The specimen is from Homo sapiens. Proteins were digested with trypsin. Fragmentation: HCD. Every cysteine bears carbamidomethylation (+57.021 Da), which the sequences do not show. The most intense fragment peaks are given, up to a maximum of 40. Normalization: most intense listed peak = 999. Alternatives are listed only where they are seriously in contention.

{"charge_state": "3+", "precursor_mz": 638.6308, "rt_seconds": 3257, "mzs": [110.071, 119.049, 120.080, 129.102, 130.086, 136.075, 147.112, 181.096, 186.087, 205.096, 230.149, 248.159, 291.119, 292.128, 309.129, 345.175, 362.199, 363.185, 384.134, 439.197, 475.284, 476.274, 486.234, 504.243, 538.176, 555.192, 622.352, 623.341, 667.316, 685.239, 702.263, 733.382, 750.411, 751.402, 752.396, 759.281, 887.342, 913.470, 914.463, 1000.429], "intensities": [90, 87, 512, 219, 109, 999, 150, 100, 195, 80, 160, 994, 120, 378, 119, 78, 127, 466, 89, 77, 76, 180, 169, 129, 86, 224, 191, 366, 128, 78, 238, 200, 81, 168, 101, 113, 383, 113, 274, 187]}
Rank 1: GNHMDFGQLYQFLN[Deamidated]TK (fair); GNHMDFGQLYQ[Deamidated]FLNTK (speculative)
The fragments leave the site open.
Protein match: RWD domain-containing protein 2B (RWDD2B, P57060)
Protein positions: 289-304
Organism: Homo sapiens
Measured neutral mass: 1912.871 Da
Labelled peaks (top candidate): 136.075: Y immonium, 248.159: y2+, 120.080: F immonium, 363.185: y3+, 887.342: b8+, 292.128: int. YQ, 623.341: y5+, 914.463: y7+, 702.263: b6+, 555.192: b5+, 129.102: y1-H2O+, 733.382: y6-H2O+, 186.087: int. GQ, 1000.429: b9+, 476.274: y4+, 751.402: y6+, 230.149: y2-H2O+, 147.112: y1+, 504.243: int. QFLN[Deamidated], 291.119: b3-H2O+, 309.129: b3+, 759.281: b7+, 130.086: y1-NH3+, 110.071: H immonium, 384.134: int. HMD, 538.176: b5-NH3+, 205.096: int. FG, 685.239: b6-NH3+, 345.175: y3-H2O+, 439.197: int. YQF